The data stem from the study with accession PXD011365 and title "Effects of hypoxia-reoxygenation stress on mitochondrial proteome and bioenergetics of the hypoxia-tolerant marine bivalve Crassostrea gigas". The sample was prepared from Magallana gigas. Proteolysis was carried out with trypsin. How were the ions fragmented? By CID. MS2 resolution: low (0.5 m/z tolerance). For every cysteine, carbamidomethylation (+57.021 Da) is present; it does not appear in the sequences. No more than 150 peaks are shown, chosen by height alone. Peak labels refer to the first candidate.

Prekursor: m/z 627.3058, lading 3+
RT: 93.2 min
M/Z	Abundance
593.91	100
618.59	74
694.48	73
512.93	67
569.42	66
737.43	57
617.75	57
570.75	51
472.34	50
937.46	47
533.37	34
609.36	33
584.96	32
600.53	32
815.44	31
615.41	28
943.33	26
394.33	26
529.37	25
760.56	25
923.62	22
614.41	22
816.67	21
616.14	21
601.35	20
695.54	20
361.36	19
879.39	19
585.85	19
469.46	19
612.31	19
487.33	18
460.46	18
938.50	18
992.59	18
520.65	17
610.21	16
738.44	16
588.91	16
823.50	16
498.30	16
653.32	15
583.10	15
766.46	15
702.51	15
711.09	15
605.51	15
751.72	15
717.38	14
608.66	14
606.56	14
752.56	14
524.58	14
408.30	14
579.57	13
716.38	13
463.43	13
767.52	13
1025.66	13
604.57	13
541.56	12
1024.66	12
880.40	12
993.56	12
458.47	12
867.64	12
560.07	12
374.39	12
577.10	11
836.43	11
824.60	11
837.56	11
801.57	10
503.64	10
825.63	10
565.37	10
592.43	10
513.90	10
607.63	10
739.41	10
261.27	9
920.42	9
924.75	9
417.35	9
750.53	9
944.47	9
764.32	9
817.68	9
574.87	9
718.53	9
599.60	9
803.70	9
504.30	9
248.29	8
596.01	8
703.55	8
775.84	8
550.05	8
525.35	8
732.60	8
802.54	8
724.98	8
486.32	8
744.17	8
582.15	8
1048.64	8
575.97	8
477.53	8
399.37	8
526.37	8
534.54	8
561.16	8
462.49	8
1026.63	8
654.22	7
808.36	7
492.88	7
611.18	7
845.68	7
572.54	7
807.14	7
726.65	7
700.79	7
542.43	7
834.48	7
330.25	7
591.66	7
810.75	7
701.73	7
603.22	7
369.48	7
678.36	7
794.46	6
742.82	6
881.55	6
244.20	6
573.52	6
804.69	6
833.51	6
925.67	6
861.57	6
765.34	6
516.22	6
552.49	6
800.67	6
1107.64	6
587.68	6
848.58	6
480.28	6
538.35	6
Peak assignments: y2 +TK 248.29, y3 +I 361.36, y6 +AYV 694.48, y7 +E 823.50, y8 +N 937.46, y8^2+ 469.46, y9^2+ +Q 533.37, y10^2+ +V 583.10, b3 +DDV 330.25, b4 +R 486.32, b6 +DD 716.38, b7 +V 815.44, b8^2+ +Q 472.34, b9^2+ +N 529.37, b10^2+ +E 593.91, b12^2+ +AY 711.09, b13^2+ +V 760.56, b15^2+ +IT 867.64, y9-NH3 1048.64, b10-H2O^2+ 584.96, y6 13C 695.54, y7 13C 824.60, y8 13C 938.50
Putative IDs:
1. DDVRDDVQNEAYVITK [99%]
Elemental formula: C79H126N22O31 | Precursor mass error: -0.2 ppm | Explained intensity: 26% | Bonds covered: 11 of 15 | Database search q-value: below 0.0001 | Source protein: GTPase IMAP family member 4 (CGI_10000709, K1PF90) | Protein positions: 319-334 | Organism: Magallana gigas | Measured neutral mass: 1878.896 Da | Order taken from the database: D1-V3, A11-Y12